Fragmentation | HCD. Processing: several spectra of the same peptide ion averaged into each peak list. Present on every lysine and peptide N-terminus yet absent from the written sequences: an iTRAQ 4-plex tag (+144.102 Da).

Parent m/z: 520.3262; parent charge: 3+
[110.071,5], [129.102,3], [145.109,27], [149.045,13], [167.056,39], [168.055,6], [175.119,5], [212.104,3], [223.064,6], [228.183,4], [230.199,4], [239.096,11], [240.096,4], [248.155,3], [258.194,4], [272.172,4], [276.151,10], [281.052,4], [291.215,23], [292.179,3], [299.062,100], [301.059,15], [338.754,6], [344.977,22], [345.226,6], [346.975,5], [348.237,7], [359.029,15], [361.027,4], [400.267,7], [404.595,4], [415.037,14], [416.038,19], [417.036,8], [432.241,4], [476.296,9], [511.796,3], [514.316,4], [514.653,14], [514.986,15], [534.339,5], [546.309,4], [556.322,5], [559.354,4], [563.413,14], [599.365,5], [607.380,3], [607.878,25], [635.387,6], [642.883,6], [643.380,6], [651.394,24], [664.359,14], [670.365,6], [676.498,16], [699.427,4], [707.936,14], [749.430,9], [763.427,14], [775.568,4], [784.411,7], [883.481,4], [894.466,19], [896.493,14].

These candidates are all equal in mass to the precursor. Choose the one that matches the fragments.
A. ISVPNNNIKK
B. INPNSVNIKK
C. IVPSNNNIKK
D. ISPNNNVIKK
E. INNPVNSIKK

It's D: ISPNNNVIKK. Per candidate, the matched b and y ions number 9 for A, 8 for B, 7 for C, 14 for D and 7 for E.

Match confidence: near certain
Peak identities: 145.11 tag ion, 230.20 a_1, 258.19 b_1, 291.22 y_1, 338.75 y_3²⁺, 345.23 b_2, 514.65 precursor-NH3³⁺, 514.99 precursor-NH3³⁺ 13C, 556.32 b_4, 559.35 y_7²⁺, 563.41 y_2, 599.37 y_8-NH3²⁺, 607.88 y_8²⁺, 642.88 y_9-NH3²⁺, 643.38 y_9-NH3²⁺ 13C, 651.39 y_9²⁺, 670.37 b_5, 676.50 y_3, 775.57 y_4, 784.41 b_6, 883.48 b_7